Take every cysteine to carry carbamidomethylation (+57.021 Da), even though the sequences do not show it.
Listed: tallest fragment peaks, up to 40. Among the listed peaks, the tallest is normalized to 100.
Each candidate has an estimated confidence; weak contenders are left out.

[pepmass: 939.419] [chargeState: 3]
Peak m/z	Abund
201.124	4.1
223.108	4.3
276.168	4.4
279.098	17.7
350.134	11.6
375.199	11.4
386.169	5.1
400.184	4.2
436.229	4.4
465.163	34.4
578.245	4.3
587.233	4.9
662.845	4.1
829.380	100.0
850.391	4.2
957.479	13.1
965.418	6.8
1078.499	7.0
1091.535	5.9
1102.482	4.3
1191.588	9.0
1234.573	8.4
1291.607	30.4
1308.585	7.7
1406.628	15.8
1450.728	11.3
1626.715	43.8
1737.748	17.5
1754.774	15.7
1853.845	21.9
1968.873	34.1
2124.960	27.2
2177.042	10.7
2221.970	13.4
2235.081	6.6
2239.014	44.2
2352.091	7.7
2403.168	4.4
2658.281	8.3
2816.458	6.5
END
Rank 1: DAYDINGVDVQGYDGNYKPQNDAER (0.98)
Modifications: none
Elemental formula: C119H174N34O46
Theoretical neutral mass: 2815.2321 Da
Explained intensity: 80%
Bonds covered: 14 of 24
From protein: UPF0182 protein SRIMR7_13485 (SRIMR7_13485, A0ABY3YYN7)
Location: 317-341
Neutral mass: 2815.235 Da
Matched peaks:
mz,ion
829.380,y7
2239.014,y20
1626.715,y14
465.163,b4
1968.873,y17
1291.607,y11
2124.960,y19
1853.845,y16
279.098,YD internal
1737.748,y15-17
1406.628,y12
1754.774,y15
2221.970,y20-17
957.479,y8
350.134,b3
375.199,y3
1234.573,y10
2352.091,y21
386.169,NGVD internal
578.245,b5
400.184,DING internal

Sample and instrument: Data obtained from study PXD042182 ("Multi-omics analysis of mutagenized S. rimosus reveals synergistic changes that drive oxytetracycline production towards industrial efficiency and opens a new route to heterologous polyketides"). Sample organism: Streptomyces rimosus subsp. rimosus. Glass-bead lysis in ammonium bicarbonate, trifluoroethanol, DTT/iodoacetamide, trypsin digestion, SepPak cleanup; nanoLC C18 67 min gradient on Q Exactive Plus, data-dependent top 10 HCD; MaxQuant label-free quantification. Sample details: material: cells. The peptides result from digestion with trypsin. Processing: isotope clusters collapsed and converted to charge 1; other peaks left as measured.